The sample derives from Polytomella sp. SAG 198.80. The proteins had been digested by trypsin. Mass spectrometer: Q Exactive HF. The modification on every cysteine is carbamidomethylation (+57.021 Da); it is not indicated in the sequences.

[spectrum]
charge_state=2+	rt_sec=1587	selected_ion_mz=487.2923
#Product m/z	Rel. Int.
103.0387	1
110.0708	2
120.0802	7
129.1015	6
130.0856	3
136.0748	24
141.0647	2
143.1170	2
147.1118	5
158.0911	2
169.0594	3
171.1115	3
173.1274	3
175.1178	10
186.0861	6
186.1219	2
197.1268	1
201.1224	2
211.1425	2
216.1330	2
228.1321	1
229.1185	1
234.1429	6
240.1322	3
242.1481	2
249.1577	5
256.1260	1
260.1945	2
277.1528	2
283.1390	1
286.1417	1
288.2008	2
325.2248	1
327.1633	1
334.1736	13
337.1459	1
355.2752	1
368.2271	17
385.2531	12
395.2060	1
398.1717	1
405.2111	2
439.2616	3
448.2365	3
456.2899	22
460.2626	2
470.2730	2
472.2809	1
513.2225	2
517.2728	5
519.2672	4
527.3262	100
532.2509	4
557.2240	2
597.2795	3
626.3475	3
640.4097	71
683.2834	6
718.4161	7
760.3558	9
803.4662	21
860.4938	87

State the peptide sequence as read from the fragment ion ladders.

The neutral mass is 972.570 Da for the 2+ precursor at m/z 487.2923.

For the y series, read from the C-terminus and start from water plus a proton (19.018):
y1 175.1178: +156.1000 = R
y2 288.2008: +113.0830 = L/I
y3 385.2531: +97.0523 = P
y4 456.2899: +71.0368 = A
y5 527.3262: +71.0363 = A
y6 640.4097: +113.0835 = L/I
y7 803.4662: +163.0565 = Y
y8 860.4938: +57.0276 = G
From the last y ion to the whole peptide (MH+): 113.08 = L/I

b series, N-terminal residue first, counted from a proton (1.007):
b2 171.1115: +170.1042 = a gap, perhaps A + V, or G + L/I
b3 334.1736: +163.0621 = Y

Matched to LGYLAAPIR, 972.576 Da calc. The mass differences alone cannot distinguish L from I.

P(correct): 99%
Matched peaks: 527.3262: y5, 860.4938: y8, 640.4097: y6, 136.0748: Y immonium, 456.2899: y4, 803.4662: y7, 368.2271: y3-NH3, 334.1736: b3, 385.2531: y3, 175.1178: y1, 249.1577: int(YL-CO), 439.2616: y4-NH3, 171.1115: b2, 240.1322: int(AAP), 288.2008: y2, 158.0911: y1-NH3, 277.1528: int(YL), 143.1170: a2, 211.1425: int(PI), 405.2111: int(GYLA)